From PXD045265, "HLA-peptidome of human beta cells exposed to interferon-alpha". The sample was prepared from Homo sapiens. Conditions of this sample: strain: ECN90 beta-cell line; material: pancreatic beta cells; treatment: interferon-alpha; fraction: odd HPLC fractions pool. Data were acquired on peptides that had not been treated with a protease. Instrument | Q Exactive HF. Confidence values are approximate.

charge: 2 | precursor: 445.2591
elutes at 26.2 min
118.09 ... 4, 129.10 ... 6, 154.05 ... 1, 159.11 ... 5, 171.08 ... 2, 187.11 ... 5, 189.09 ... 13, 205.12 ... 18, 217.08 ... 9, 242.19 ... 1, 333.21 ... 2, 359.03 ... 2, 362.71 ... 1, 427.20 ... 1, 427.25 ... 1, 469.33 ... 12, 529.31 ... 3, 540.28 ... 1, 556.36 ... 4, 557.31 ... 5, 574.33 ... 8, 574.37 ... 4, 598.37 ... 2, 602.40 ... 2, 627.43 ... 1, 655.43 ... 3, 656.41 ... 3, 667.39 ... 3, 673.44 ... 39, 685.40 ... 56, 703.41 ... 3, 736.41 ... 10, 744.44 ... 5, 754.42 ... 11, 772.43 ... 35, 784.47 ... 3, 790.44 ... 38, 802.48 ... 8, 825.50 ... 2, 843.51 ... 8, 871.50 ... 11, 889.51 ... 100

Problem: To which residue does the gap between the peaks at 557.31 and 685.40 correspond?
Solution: The gap comes to 128.09. The residue that fits is lysine (K), residue mass 128.09.

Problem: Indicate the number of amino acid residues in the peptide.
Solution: Number of residues: 8.

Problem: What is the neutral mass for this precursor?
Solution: M = (m/z − 1.00728) × 2 = 888.504 Da.

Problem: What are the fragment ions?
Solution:
- y1, 118.09
- y2, 205.12
- y3, 333.21
- y5, 602.40
- y6, 673.44
- y7, 802.48
- b2, 217.08
- b5, 557.31
- b6, 685.40
- b7, 772.43
- y2-H2O, 187.11
- y6-H2O, 655.43
- y6-NH3, 656.41
- y7-H2O, 784.47
- b4-NH3, 427.20
- b5-NH3, 540.28
- b6-H2O, 667.39
- b7-H2O, 754.42
- a2, 189.09
- a5, 529.31
- a7, 744.44
- prec, 889.51
- int. LK, 242.19
- int. ARLK, 469.33

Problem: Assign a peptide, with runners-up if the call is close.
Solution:
  SEARLKSV | 99%

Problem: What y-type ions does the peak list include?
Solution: y1, y2, y3, y5, y6 and y7.

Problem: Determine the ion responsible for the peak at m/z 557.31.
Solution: The ion b5 gives the peak at m/z 557.31; it corresponds to the first 5 residues (SEARL), charge 1+.

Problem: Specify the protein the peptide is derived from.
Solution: C-Maf-inducing protein (CMIP, Q8IY22), residues 388 to 395.

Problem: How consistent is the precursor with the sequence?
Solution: From the calculated m/z, 445.2587, an error of +0.9 ppm follows.